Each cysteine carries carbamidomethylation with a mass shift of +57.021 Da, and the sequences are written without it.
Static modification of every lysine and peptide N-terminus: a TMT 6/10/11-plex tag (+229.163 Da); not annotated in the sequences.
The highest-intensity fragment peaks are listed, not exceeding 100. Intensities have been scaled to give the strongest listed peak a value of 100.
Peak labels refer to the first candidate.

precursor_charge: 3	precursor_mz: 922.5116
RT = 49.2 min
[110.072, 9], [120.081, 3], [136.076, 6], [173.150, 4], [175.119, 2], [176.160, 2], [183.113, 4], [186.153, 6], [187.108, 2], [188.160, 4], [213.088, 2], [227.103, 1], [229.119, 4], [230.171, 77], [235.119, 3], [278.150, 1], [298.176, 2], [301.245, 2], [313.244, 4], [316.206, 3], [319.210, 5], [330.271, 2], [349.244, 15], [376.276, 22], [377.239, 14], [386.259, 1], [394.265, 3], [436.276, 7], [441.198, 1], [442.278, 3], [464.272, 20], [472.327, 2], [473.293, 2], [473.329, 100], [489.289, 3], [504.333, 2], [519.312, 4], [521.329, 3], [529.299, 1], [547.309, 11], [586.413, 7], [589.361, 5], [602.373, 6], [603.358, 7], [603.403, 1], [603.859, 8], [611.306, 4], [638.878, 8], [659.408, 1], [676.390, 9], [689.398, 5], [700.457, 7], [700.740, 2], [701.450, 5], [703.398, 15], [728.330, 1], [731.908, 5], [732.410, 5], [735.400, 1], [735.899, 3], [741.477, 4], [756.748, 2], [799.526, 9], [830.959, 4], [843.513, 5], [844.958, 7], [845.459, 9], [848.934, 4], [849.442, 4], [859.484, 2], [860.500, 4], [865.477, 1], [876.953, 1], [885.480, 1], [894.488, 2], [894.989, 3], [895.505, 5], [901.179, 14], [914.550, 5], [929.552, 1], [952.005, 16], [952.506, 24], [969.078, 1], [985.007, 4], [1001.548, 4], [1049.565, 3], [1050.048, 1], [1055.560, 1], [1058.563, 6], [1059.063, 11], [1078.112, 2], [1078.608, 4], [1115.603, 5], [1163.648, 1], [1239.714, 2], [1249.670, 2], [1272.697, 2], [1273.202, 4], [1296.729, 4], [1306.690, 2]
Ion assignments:
ion	m/z
y(1) +K	376.28
y(2) +P	473.33
y(3) +L	586.41
y(4) +N	700.46
y(5) +V	799.53
y(6) +D	914.55
y(9) +PEV	1239.71
y(10) +G	1296.73
y(16)^2+	1078.11
b(1) +F	377.24
b(2) +S	464.27
b(3) +M(ox)	611.31
b(9)^2+	735.40
b(12)^2+ +GPE	876.95
b(3)-64	547.31
a(1)	349.24
a(2)	436.28
prec-64^3+	901.18
int PEVD	441.20
int PGFK	659.41
int PGFKAE	859.48
immonium F	120.08
intact tag	230.17
y(16)^2+ 13C	1078.61
Peptide: FSM(ox)PGFKAEGPEVDVNLPK, high, 99%
Mods: oxidation on M3; Monoisotopic mass: 2764.5078 Da; Precursor mass error: +1.9 ppm; Bond coverage: 12 of 18

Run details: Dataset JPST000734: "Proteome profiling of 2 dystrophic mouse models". Sample: Mus musculus. Experimental condition: strain: C57BL/6 background; material: tibialis anterior muscle; health: mixed: healthy and Duchenne muscular dystrophy models; time: 16 weeks of age; multiplexed genotypes: wild type, mdx, mdx52 (3 mice each); fraction: IEF fraction 69. The peptides come from proteins digested with trypsin. Fragmentation by HCD; spectra measured on Q Exactive.